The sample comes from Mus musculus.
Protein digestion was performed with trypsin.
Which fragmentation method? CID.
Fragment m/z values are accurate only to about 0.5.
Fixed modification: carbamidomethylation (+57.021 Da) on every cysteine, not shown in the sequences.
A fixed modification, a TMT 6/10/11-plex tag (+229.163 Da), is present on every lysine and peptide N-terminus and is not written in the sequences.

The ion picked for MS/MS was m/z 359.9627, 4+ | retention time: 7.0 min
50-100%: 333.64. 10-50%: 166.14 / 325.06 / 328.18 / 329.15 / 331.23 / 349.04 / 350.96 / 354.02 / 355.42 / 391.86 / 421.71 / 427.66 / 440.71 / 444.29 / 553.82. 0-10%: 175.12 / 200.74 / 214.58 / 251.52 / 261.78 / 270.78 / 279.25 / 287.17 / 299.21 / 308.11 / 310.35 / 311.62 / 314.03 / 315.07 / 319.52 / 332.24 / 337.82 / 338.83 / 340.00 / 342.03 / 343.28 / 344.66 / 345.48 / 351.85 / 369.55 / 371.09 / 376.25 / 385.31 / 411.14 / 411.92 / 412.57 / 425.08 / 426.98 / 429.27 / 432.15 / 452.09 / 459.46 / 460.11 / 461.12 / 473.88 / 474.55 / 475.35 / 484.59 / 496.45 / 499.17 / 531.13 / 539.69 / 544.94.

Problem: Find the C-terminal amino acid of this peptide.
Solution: Arginine (R)

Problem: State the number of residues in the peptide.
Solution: It contains 10 residues.

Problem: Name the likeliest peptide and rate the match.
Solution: TPARPQPERR, 99%

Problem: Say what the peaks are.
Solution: y2++ or b1++ (166.14), y1 (175.12), b4++ (328.18), y2 or b1 (331.23), y6++ (391.86), b9+++ (421.71), b6++ (440.71), y9++ or b8++ (553.82)

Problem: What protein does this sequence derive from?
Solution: H1.10 linker histone (H1f10, A0A991ENW0), residues 198 to 207.

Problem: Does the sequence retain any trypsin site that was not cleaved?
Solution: Missed sites: 1, after R9.